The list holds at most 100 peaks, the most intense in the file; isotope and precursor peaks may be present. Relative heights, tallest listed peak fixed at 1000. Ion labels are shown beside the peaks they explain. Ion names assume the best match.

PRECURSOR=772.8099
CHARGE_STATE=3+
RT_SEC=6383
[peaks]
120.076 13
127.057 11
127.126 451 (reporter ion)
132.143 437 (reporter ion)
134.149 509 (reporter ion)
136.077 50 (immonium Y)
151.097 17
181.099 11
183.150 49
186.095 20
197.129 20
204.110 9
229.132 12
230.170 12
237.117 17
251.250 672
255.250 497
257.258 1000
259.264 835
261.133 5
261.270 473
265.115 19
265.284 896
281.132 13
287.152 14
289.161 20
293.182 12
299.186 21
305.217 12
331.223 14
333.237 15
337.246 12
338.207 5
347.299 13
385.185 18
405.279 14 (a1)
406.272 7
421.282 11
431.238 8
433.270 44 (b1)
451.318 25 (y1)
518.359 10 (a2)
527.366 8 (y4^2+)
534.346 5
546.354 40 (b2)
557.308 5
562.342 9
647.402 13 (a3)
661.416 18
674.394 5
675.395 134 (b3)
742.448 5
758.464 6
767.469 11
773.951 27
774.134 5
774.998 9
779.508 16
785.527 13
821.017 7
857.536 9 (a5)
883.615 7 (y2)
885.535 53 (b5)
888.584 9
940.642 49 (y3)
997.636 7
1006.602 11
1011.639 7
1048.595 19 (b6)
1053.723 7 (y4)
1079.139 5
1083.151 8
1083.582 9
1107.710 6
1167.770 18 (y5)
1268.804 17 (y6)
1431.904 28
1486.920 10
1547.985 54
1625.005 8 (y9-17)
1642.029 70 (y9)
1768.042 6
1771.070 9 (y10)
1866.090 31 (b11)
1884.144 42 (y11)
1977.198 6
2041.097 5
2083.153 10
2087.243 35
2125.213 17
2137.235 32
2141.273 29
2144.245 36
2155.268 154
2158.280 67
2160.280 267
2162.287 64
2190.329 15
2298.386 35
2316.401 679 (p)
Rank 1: [TMTpro]-QLEPIYTNLGK[TMTpro]K[TMTpro], probability 0.90
Chemical formula: C88[13C]21H181N19[15N]6O28 | Theoretical neutral mass: 2315.4035 Da | Error: +1.9 ppm | Cleavages seen: 10 of 11

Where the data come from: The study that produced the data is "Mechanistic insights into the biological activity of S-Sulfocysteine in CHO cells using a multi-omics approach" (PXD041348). Species of origin: Cricetulus griseus. Recorded for this sample: run type: fraction series; strain: CHO-K1 GS; material: cells; extract: tryptic peptides, high pH reversed-phase fraction; fraction: fraction 4. Cleaved with trypsin. Mass spectrometer used: timsTOF Pro.